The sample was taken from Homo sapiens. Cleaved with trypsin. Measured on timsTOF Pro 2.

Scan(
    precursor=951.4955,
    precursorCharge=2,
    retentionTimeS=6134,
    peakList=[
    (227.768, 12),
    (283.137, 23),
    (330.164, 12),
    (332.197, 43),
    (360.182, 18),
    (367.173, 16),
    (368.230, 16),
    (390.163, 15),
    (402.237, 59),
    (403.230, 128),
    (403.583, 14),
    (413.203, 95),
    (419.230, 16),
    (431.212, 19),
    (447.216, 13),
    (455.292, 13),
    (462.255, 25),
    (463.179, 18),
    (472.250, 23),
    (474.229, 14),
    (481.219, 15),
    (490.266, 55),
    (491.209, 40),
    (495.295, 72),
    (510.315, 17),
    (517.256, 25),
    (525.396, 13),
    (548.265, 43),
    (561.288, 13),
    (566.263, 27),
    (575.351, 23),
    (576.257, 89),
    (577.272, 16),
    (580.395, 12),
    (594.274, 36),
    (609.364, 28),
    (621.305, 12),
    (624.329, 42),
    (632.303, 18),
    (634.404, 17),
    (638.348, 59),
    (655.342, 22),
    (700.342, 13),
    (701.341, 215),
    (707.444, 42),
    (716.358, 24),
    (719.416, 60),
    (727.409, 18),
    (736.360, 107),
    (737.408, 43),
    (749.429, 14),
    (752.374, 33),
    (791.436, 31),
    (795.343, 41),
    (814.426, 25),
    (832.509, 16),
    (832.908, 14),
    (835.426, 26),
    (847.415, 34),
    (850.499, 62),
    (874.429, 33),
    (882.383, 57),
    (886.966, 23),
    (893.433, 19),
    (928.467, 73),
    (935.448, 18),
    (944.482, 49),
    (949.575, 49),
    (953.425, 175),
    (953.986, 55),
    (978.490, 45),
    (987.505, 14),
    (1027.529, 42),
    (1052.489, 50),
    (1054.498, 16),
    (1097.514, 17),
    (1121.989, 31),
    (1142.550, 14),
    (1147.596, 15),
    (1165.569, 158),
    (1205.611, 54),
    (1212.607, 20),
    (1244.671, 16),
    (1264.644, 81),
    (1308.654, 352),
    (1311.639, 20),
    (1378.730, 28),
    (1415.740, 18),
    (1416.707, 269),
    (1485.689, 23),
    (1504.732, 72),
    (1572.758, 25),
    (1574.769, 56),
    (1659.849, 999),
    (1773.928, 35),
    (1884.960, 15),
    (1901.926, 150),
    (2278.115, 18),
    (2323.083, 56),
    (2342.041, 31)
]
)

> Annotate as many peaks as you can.
m/z 402.237: y4
m/z 517.256: y5 +D
m/z 795.343: y7 +YD
m/z 882.383: y8 +S
m/z 953.425: y9 +A
m/z 1052.489: y10 +V
m/z 1165.569: y11 +L
m/z 1264.644: y12 +V
m/z 1659.849: y17
m/z 886.966: y18 2+ +I
m/z 638.348: b7
m/z 737.408: b8 +V
m/z 850.499: b9 +L
m/z 949.575: b10 +V
m/z 716.358: y14-NH3 2+
m/z 719.416: b8-H2O
m/z 832.509: b9-H2O
m/z 283.137: internal PGGA

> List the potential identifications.
EIPGGALVLVASYDDPGTK
Posterior probability: 99%
Likely also present: TDITYPAGFM[Oxidation]DVISIDK, charge 2, m/z 951.46; its peaks: b3 330.164, b4 431.212, y4 462.255, b5 594.274, y14 1572.758